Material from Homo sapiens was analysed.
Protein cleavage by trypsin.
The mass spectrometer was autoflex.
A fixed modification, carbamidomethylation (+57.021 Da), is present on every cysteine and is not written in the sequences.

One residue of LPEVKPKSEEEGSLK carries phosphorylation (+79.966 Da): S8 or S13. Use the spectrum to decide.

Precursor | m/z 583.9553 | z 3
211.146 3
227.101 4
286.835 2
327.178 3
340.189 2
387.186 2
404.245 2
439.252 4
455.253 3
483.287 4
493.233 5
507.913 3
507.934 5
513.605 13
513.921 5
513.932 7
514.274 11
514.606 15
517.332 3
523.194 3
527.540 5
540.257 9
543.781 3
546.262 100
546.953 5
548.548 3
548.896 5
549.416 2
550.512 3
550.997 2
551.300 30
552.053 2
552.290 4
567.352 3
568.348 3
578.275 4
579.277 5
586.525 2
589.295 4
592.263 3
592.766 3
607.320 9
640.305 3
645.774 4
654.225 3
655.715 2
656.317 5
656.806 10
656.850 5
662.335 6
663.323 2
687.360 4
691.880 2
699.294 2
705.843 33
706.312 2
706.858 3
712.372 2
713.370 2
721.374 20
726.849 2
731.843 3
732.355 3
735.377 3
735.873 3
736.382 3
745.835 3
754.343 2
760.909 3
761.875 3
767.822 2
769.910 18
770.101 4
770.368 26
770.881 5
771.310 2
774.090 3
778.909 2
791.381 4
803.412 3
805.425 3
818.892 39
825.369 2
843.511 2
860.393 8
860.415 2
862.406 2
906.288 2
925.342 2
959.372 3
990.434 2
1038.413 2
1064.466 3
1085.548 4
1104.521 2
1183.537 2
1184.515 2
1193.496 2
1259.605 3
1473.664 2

It sits on S8: LPEVKPKS(ph)EEEGSLK. The signal assigned to y4 at 404.245 and y7 at 791.381 is compatible with S8 and not with S13.

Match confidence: 99%
Assignments: 546.262: y14^3; 818.892: y14^2; 705.843: y12^2; 551.300: prec-98^3; 770.368: y13^2; 721.374: y13-98^2; 769.910: y14-98^2; 607.320: y11-98^2; 860.393: y8-98; 662.335: y6; 656.317: y11^2; 656.850: y12-98^2; 791.381: y7; 1085.548: y10-98; 578.275: prec-17^3; 439.252: b4; 745.835: b13^2; 592.766: y10^2 M+1; 592.263: y10^2; 567.352: b5; 211.146: b2; 404.245: y4; 387.186: y7-18^2; 1473.664: b13-17; 1183.537: y10; 340.189: b3